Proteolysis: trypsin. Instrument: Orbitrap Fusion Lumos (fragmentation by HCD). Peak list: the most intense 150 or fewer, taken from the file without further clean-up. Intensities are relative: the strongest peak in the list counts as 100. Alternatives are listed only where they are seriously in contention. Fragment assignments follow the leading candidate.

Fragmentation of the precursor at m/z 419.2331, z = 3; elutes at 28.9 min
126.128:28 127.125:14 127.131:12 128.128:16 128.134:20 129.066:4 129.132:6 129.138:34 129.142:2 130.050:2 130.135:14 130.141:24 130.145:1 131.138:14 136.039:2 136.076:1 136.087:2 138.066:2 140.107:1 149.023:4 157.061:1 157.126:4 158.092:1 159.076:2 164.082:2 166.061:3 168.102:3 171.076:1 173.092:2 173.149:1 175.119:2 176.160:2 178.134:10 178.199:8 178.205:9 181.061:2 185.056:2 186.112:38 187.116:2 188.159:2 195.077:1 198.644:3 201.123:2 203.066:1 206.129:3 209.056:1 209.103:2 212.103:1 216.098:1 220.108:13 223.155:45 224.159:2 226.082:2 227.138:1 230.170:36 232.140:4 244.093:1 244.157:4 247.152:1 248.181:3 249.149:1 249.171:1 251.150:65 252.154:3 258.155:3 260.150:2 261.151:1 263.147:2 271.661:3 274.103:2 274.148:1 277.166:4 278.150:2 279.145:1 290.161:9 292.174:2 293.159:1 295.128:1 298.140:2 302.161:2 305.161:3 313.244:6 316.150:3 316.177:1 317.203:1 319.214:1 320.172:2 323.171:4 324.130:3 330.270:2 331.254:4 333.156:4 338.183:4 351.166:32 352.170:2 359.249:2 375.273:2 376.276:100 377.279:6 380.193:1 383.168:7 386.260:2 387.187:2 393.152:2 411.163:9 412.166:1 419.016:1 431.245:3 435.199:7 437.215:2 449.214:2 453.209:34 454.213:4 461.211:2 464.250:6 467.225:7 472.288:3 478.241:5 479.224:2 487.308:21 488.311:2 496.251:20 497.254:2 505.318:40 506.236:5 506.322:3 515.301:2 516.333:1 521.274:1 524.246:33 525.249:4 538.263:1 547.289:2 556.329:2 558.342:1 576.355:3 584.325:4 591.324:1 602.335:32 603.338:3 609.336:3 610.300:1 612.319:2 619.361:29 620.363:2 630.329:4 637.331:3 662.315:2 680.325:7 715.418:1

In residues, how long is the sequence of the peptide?
The peptide has 9 residues.

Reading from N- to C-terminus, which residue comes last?
It is lysine (K).

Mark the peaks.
{"376.276": "y1+", "505.318": "y2+", "619.361": "y3+", "251.150": "b2+", "338.183": "b3+", "453.209": "b4+", "524.246": "b5+", "637.331": "b6+", "359.249": "y1-NH3+", "487.308": "y2-H2O+", "244.157": "y2-H2O++", "602.335": "y3-NH3+", "715.418": "y4-NH3+", "320.172": "b3-H2O+", "435.199": "b4-H2O+", "506.236": "b5-H2O+", "223.155": "a2+", "496.251": "a5+", "609.336": "a6+", "185.056": "SD-H2O internal", "201.123": "LS internal", "203.066": "SD internal", "216.098": "NE-CO internal", "226.082": "NE-H2O internal", "244.093": "NE internal", "274.103": "SDA internal", "298.140": "LSD-H2O internal", "316.150": "LSD internal", "387.187": "LSDA internal", "230.170": "cleaved tag", "126.128": "reporter", "127.125": "reporter", "127.131": "reporter", "128.128": "reporter", "128.134": "reporter", "129.132": "reporter", "129.138": "reporter", "129.142": "reporter", "130.135": "reporter", "130.141": "reporter", "130.145": "reporter", "131.138": "reporter", "224.159": "a2+ 13C", "252.154": "b2+ 13C", "377.279": "y1+ 13C", "454.213": "b4+ 13C", "488.311": "y2-H2O+ 13C", "497.254": "a5+ 13C", "506.322": "y2+ 13C", "525.249": "b5+ 13C", "603.338": "y3-NH3+ 13C", "620.363": "y3+ 13C"}

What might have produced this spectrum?
HLSDAINEK(tmt)
Assignment confidence: 0.99

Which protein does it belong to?
Mitochondrial inner membrane m-AAA protease component AFG3L2 (Afg3l2, Q8JZQ2), residues 534 to 542.

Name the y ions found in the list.
y1, y2 and y3.